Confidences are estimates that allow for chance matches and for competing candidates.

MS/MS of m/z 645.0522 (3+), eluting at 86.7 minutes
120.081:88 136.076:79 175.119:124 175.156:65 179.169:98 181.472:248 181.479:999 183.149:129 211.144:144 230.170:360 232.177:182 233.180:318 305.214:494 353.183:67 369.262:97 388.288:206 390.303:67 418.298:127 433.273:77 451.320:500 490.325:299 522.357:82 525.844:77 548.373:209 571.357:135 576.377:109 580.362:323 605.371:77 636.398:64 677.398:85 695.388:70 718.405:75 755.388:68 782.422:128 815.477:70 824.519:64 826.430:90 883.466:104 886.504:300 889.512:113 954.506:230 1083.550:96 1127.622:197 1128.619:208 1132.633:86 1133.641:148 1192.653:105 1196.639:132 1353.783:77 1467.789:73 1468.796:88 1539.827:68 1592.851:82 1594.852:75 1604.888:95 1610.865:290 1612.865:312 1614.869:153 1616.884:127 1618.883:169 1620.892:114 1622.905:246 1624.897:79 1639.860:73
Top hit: (tmtpro)-K(tmtpro)LEATSDEK(tmtpro) (prob. 0.99)
Mods: a TMTpro tag on the N-terminus, a TMTpro tag on K1 and a TMTpro tag on K9
Formula: C66[13C]21H148N14[15N]6O27
Theoretical neutral mass: 1932.1349 Da
Precursor mass error: -0.1 ppm
Species: Mus musculus
Order not fixed by the main ion series: none
Peak assignments:
305.21 → cleaved tag
369.26 → b_1 2+
451.32 → y_1
490.33 → b_3 2+
525.84 → b_4 2+
580.36 → y_2
677.40 → b_7 2+
695.39 → y_3
782.42 → y_4
883.47 → y_5
954.51 → y_6
1083.55 → y_7
1196.64 → y_8
1353.78 → b_7

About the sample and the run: The study's record names Homo sapiens and Mus musculus. Conditions of this sample: run type: fraction series; material: hippocampus; tmt channels: wild type and Crbn knockout mice (4 each); fraction: 4. Cleaved with trypsin. Run on Orbitrap Eclipse, fragmented with HCD.